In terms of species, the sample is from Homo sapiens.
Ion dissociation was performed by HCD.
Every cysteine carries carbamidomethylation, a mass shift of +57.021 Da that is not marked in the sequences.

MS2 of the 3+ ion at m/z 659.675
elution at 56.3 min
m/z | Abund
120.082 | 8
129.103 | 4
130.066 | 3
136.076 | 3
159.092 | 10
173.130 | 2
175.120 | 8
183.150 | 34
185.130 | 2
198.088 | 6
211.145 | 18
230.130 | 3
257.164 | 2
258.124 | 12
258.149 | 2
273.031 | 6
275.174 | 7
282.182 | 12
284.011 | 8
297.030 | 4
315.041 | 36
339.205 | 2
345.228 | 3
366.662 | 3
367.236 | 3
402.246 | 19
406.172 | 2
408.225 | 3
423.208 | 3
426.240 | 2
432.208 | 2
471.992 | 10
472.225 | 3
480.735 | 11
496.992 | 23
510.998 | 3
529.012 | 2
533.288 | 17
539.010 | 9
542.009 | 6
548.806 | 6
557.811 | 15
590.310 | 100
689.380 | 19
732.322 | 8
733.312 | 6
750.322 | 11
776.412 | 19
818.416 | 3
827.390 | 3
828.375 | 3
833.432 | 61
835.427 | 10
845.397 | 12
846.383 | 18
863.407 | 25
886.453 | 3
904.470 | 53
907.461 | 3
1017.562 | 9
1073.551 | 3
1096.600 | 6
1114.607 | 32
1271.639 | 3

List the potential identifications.
WAFGSNSLPIAGSVGMGVAR
Match confidence: 0.99

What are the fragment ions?
y1 at 175.120 | y3 at 345.228 | y4 at 402.246 | y5 at 533.288 | y6 at 590.310 | y7 at 689.380 | y8 at 776.412 | y9 at 833.432 | y10 at 904.470 | y11 at 1017.562 | y12 at 1114.607 | y12++ at 557.811 | b2 at 258.124 | b7 at 750.322 | b8 at 863.407 | b10 at 1073.551 | y10-H2O at 886.453 | y12-H2O at 1096.600 | y12-H2O++ at 548.806 | b8-H2O at 845.397 | b8-NH3 at 846.383 | a2 at 230.130 | int(LP-CO) at 183.150 | int(IA) at 185.130 | int(LP) at 211.145 | int(PIA) at 282.182 | int(PIAG) at 339.205 | int(FGSN) at 406.172 | int(PIAGS) at 426.240 | imm F at 120.082 | imm W at 159.092

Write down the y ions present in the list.
y1, y3, y4, y5, y6, y7, y8, y9, y10, y11 and y12.

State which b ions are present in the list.
b2, b7, b8 and b10.

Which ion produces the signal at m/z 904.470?
That peak, m/z 904.470, is y10: the last 10 residues (AGSVGMGVAR), charge 1+.

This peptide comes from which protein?
Protein Smaug homolog 2 (SAMD4B, Q5PRF9), residues 551 to 570.